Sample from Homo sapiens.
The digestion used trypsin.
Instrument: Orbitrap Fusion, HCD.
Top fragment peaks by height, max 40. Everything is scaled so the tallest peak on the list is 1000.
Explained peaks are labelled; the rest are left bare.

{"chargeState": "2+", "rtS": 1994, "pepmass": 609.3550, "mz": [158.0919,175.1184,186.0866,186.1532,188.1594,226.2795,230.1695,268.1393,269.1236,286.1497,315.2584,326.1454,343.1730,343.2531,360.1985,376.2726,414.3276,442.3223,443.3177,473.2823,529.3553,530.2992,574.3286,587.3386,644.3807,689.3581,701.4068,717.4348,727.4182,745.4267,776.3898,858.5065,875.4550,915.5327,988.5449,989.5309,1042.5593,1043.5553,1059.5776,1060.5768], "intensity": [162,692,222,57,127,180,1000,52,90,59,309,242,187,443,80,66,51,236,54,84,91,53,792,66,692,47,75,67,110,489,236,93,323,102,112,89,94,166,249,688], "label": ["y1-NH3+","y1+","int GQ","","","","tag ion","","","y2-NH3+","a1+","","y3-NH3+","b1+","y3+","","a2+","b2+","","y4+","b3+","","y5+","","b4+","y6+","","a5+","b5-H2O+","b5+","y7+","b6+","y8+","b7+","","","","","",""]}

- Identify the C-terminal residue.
  Arginine [R].

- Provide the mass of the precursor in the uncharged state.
  1216.695 Da, the result of (m/z minus 1.00728) times 2.

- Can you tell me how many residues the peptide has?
  9 residues in total.

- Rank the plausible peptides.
  - (tmt)-LVSDTIGQR (confidence 99%)

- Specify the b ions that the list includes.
  b1, b2, b3, b4, b5, b6 and b7.

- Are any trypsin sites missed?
  Missed sites: 0.